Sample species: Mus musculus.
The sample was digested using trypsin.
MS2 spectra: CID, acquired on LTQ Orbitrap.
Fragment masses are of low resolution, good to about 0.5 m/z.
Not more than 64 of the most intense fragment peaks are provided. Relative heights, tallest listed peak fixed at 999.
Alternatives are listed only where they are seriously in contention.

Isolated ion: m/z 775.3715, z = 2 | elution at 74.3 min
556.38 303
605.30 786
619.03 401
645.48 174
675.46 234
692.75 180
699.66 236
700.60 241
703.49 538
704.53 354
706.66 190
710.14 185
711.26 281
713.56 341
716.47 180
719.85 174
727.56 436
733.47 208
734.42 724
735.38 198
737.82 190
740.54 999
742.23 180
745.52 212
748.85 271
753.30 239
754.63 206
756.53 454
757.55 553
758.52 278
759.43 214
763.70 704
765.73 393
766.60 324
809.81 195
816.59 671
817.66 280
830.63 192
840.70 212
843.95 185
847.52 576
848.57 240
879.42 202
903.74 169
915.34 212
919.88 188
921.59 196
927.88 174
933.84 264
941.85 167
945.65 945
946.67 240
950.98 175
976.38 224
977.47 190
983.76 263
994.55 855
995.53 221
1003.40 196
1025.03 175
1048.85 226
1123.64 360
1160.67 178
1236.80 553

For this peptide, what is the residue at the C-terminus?
Asparagine, symbol N.

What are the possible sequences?
AELLEFLESQQEN - 0.99

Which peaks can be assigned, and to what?
b5 (556.38) | y5 (605.30) | b6 (703.49) | y6 (734.42) | y6 13C (735.38) | b7 (816.59) | b7 13C (817.66) | y7 (847.52) | y7 13C (848.57) | b8 (945.65) | b8 13C (946.67) | y8 (994.55) | y8 13C (995.53) | y9 (1123.64) | b10 (1160.67) | y10 (1236.80)

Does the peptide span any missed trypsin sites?
No, none.

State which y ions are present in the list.
y5, y6, y7, y8, y9 and y10.